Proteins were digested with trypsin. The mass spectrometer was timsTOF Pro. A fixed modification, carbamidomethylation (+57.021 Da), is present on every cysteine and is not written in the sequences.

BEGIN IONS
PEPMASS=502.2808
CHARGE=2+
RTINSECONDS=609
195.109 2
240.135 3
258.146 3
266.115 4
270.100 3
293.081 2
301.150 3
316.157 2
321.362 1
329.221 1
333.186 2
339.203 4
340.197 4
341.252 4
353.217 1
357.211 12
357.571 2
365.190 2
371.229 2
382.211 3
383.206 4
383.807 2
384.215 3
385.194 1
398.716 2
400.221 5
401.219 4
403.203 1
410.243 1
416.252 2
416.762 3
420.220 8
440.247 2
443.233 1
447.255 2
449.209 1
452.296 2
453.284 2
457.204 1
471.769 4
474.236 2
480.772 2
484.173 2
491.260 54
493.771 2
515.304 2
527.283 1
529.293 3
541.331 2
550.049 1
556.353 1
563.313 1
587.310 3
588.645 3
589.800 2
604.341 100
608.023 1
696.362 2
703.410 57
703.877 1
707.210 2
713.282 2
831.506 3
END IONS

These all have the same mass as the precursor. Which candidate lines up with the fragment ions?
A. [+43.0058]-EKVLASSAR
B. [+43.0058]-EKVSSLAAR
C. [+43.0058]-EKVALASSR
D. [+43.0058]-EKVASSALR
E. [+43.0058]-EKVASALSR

A; [+43.0058]-EKVLASSAR.

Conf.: very likely, 85%
Peak assignments: 333.186 y3 | 420.220 y4 | 491.260 y5 | 604.341 y6 | 703.410 y7 | 831.506 y8 | 416.252 y8^2 | 301.150 b2 | 400.221 b3 | 316.157 y3-NH3 | 474.236 y5-NH3 | 587.310 y6-NH3 | 382.211 b3-H2O | 493.771 parent-NH3^2 | 341.252 int(KVL) | 371.229 int(VLAS)